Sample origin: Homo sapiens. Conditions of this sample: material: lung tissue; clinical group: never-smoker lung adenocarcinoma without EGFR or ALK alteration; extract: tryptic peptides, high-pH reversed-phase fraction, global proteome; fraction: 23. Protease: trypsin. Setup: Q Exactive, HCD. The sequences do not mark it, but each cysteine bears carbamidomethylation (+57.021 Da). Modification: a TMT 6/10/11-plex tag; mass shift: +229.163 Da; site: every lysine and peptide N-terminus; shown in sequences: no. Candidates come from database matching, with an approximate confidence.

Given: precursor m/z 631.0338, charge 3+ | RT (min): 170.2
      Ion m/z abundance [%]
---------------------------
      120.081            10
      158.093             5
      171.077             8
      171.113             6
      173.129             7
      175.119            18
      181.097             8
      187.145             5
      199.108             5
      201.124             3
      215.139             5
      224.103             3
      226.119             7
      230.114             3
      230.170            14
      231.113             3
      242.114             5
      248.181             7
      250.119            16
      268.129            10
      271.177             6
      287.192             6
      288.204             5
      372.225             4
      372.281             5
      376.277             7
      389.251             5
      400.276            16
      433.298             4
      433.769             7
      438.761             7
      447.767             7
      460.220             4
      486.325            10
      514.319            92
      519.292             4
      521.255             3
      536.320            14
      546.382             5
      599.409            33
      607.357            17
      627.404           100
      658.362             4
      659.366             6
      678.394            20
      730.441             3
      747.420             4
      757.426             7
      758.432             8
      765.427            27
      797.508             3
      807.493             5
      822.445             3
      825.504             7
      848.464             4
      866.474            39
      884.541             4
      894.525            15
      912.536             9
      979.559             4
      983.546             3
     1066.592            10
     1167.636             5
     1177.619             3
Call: GLNLPTSITSAAFTLR (confident, 99%)
Modifications: only the fixed ones; Formula: C82[13C]4H144N21[15N]O25; Theoretical neutral mass: 1890.0778 Da; Precursor error: +1.0 ppm; Bond coverage: 15 of 15; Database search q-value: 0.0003; Order not fixed by the main ion series: none
Marked peaks: 120.081 imm. F; 158.093 y1-NH3; 171.113 int. PT-CO; 173.129 int. SI-CO; 175.119 y1; 181.097 int. PT-H2O; 187.145 int. IT-CO; 199.108 int. PT; 201.124 int. SI; 215.139 int. IT; 230.114 int. SAA; 230.170 cleaved tag; 271.177 y2-NH3; 287.192 b1; 288.204 y2; 372.225 y3-NH3; 372.281 a2; 389.251 y3; 400.276 b2; 486.325 a3; 514.319 b3; 519.292 y4-NH3; 536.320 y4; 599.409 a4; 607.357 y5; 627.404 b4; 678.394 y6; 747.420 y7-H2O; 765.427 y7; 797.508 a6; 807.493 b6-H2O; 825.504 b6; 848.464 y8-H2O; 866.474 y8; 884.541 a7; 894.525 b7-H2O; 912.536 b7; 979.559 y9; 1066.592 y10; 1167.636 y11